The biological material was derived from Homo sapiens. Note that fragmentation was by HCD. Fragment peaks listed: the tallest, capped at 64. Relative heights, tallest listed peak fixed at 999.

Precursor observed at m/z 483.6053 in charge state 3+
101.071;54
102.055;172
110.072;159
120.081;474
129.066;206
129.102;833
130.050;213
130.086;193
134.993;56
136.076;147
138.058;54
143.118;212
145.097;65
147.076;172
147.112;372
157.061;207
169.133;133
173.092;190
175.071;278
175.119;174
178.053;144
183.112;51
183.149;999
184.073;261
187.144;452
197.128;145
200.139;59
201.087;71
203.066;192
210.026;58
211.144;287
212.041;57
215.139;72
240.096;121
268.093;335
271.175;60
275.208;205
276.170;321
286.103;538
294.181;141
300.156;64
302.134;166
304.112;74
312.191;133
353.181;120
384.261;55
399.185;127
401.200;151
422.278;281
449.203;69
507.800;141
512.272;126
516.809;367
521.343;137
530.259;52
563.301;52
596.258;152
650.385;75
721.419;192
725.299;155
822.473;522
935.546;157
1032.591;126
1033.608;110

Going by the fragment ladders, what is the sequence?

The neutral mass is 1447.794 Da for the 3+ precursor at m/z 483.6053.

Stepping through the y ions from the C-terminus, beginning from water plus a proton (19.018):
y1 147.112: +128.094 = K
y2 275.208: +128.096 = K
y3 422.278: +147.070 = F
y4 521.343: +99.065 = V
y5 650.385: +129.042 = E
y6 721.419: +71.034 = A
y7 822.473: +101.054 = T
y8 935.546: +113.073 = L/I
y9 1032.591: +97.045 = P
Delta (MH+ - last y): 416.21 = a gap that this step does not resolve

We read the b series from the N-terminus, starting from a proton (1.007):
b2 203.066: +202.059 = possibly A + M, or D + S
b3 304.112: +101.046 = T

The complement of y 1032.591 lies 113.11 from b 304.112: L/I

These steps get as far as [gap 202.059]TLPLTAEVFKK, leaving the gaps open. I and L are not distinguished.

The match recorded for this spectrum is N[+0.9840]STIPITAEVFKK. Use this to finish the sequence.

- N[+0.9840]S: calculated 202.059, observed 202.059
Whole peptide: calculated 1447.792 Da, measured 1447.794.

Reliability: confident, 99%
Peak annotations: 102.055 imm(E), 120.081 imm(F), 129.102 y1-H2O, 130.086 y1-NH3, 147.112 y1, 175.071 a2, 203.066 b2, 275.208 y2, 286.103 b3-H2O, 294.181 internal-TIP-H2O, 300.156 internal-AEV, 302.134 internal-TAE, 304.112 b3, 312.191 internal-TIP, 399.185 b4-H2O, 401.200 internal-TAEV, 422.278 y3, 507.800 y9-H2O²⁺, 512.272 internal-PITAE, 516.809 y9²⁺, 521.343 y4, 650.385 y5, 721.419 y6, 822.473 y7, 935.546 y8, 1032.591 y9